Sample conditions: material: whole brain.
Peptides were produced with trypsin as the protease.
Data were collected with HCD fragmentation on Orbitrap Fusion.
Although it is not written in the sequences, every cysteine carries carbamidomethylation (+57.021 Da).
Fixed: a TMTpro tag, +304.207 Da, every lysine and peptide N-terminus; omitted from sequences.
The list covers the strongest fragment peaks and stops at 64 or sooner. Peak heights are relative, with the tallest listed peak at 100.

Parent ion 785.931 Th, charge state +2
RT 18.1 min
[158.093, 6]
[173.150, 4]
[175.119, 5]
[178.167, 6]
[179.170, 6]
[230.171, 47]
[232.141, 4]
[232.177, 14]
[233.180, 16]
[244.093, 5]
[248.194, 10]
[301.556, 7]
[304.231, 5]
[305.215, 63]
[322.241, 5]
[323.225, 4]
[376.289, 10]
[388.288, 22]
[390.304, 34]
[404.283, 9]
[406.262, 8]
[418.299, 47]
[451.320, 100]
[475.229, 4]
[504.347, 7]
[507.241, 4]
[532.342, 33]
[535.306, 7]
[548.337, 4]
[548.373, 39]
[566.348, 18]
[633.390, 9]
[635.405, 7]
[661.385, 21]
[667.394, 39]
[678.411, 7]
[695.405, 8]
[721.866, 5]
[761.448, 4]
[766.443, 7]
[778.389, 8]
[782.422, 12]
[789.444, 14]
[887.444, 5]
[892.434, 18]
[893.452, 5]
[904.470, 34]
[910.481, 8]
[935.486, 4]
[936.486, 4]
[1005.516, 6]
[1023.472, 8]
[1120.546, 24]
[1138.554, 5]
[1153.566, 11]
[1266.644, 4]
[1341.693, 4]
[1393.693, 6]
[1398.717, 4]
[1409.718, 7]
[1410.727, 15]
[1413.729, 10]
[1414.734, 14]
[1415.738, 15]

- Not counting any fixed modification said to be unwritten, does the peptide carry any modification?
  Nope.

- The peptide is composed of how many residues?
  8 amino acid residues.

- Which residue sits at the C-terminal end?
  Residue: lysine (K).

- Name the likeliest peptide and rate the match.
  1. LNEQDTDK (0.99)

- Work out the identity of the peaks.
  244.093 [int NE]; 305.215 [tag ion]; 390.304 [a1]; 418.299 [b1]; 451.320 [y1]; 504.347 [a2]; 532.342 [b2]; 548.337 [y2-H2O]; 566.348 [y2]; 633.390 [a3]; 661.385 [b3]; 667.394 [y3]; 761.448 [a4]; 782.422 [y4]; 789.444 [b4]; 887.444 [b5-NH3]; 893.452 [y5-NH3]; 904.470 [b5]; 910.481 [y5]; 1005.516 [b6]; 1120.546 [b7]; 1153.566 [y7]

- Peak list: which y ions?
  y1, y2, y3, y4, y5 and y7.

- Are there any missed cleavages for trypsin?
  Zero.

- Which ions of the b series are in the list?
  b1, b2, b3, b4, b5, b6 and b7.